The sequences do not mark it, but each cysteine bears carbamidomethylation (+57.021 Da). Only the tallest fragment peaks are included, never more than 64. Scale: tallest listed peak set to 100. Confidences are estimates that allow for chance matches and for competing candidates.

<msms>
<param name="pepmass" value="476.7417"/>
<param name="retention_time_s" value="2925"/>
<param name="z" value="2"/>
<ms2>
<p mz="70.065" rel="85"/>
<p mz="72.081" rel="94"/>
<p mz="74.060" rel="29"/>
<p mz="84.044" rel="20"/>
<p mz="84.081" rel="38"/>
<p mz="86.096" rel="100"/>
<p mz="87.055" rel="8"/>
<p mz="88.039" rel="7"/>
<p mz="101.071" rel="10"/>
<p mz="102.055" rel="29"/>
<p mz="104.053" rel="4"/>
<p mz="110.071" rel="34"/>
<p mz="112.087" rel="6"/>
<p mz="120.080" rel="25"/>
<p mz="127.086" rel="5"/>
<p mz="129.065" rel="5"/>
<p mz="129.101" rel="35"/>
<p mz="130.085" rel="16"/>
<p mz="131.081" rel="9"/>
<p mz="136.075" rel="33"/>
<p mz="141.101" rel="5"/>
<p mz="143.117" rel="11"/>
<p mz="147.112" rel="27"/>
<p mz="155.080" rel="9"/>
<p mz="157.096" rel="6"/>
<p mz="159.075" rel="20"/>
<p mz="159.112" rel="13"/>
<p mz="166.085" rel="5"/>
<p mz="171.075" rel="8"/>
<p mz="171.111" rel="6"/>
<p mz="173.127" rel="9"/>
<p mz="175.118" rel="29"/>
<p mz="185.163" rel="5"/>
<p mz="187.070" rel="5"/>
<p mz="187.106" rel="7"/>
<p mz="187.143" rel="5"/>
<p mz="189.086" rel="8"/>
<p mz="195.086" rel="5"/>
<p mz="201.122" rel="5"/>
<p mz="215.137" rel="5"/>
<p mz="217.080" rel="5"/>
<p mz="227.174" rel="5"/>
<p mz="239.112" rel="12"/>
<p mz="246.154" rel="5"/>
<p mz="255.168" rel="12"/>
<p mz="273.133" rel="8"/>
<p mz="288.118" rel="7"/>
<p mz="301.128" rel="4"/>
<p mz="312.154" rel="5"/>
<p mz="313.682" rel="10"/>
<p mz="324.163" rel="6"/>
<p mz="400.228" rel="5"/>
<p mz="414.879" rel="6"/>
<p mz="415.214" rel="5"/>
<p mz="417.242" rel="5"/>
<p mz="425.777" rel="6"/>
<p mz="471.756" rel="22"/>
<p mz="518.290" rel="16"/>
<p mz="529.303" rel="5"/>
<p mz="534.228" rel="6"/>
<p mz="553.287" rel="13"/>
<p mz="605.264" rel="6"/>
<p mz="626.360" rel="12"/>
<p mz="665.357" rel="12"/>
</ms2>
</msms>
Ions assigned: 175.118: y1 +R; 417.242: y3 +LE; 518.290: y4 +T; 665.357: y5 +F; 159.075: b2 +TG; 288.118: b3 +E; 74.060: a1; 131.081: a2; 84.044: immonium E-H2O; 86.096: immonium L/I; 102.055: immonium E; 112.087: immonium R-NH3; 120.080: immonium F
First choice: TGEFTLER
Estimated probability: 0.99
PTMs: none; Calculated monoisotopic mass: 951.4662 Da; Mass error: +2.8 ppm; Bond coverage: 5 of 7; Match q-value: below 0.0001; Protein: Sarcosine dehydrogenase, mitochondrial (SARDH, A0A671WXX2); Position in protein: 902-909; Organism: Sparus aurata; Measured neutral mass: 951.469 Da

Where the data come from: In terms of species, the sample is from Sparus aurata. Recorded for this sample: material: skin mucus; treatment: hypoxia. The protease used was trypsin. What were the spectra measured on? Q Exactive.